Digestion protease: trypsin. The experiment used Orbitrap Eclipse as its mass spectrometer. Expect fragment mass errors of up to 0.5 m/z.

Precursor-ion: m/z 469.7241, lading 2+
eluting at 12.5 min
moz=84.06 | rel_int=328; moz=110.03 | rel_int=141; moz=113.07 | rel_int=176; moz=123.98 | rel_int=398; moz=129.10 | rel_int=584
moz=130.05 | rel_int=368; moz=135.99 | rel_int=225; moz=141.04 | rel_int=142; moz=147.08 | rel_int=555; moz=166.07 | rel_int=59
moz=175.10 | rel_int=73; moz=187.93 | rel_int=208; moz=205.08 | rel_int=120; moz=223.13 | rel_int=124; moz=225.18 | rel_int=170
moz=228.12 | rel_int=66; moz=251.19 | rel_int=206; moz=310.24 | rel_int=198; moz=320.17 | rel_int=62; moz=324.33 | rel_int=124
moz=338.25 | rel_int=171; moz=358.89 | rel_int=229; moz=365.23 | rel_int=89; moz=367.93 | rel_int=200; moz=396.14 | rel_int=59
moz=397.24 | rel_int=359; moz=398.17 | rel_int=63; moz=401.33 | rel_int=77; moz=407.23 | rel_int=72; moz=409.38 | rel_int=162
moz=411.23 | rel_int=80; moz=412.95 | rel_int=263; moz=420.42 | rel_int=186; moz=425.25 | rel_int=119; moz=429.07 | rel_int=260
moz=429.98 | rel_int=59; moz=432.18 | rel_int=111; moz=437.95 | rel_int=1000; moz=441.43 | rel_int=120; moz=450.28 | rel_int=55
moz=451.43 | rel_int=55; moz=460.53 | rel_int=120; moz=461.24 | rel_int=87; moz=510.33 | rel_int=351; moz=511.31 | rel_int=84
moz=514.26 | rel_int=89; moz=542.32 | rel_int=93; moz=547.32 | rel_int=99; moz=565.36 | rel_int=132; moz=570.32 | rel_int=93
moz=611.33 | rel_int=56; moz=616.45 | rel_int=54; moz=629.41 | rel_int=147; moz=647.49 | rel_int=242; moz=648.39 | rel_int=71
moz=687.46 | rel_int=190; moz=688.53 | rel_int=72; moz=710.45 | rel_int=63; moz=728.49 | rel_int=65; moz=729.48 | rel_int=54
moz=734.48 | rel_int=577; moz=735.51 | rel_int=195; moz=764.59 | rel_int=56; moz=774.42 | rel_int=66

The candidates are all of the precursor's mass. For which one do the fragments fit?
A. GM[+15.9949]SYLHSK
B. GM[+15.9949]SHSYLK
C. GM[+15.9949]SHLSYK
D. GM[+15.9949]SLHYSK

Option C. How many b and y ions does each candidate match? 7 for A, 9 for B, 13 for C and 9 for D.

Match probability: 99%
Assignments: 110.03 is immonium H | 129.10 is y1-H2O | 135.99 is immonium Y | 147.08 is y1 | 205.08 is b2 | 310.24 is y2 | 324.33 is y5^2+ | 367.93 is y6^2+ | 397.24 is y3 | 398.17 is y3 13C | 411.23 is b4-H2O | 429.07 is b4 | 429.98 is b4 13C | 441.43 is y7^2+ | 510.33 is y4 | 511.31 is y4 13C | 542.32 is b5 | 611.33 is b6-H2O | 629.41 is b6 | 647.49 is y5 | 648.39 is y5 13C | 734.48 is y6 | 735.51 is y6 13C | 774.42 is b7-H2O